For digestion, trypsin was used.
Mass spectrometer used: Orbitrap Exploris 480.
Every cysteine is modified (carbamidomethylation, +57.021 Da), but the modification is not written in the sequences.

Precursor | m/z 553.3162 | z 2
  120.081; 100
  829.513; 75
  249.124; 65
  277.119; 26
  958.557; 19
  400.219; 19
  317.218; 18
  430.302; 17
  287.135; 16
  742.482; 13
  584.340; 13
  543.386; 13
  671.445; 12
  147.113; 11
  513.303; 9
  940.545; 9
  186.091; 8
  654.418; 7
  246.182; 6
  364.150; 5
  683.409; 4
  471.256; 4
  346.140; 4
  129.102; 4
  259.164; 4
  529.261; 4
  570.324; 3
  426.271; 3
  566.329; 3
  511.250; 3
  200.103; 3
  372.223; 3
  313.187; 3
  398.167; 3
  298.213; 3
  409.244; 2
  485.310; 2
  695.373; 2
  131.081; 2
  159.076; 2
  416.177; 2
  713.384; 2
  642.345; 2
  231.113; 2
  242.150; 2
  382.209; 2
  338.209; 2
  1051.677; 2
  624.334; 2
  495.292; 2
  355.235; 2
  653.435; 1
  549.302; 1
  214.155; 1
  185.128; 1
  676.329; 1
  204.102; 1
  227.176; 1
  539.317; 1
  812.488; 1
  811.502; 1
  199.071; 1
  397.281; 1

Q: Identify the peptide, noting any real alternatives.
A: FESAQIIAVK (99%)

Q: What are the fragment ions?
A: y1 = 147.113, y2 = 246.182, y3 = 317.218, y4 = 430.302, y5 = 543.386, y6 = 671.445, y7 = 742.482, y8 = 829.513, y9 = 958.557, b2 = 277.119, b3 = 364.150, b6 = 676.329, y1-H2O = 129.102, y6-NH3 = 654.418, y8-H2O = 811.502, y8-NH3 = 812.488, y9-H2O = 940.545, b3-H2O = 346.140, a2 = 249.124, internal SA-CO = 131.081, internal SA = 159.076, internal IA = 185.128, internal AQ = 200.103, internal QI-CO = 214.155, internal II = 227.176, internal QI = 242.150, internal SAQ = 287.135, internal IIA = 298.213, internal AQI = 313.187, internal QII = 355.235, internal IIAV = 397.281, internal SAQI = 400.219, internal ESAQ = 416.177, internal AQII = 426.271, F immonium = 120.081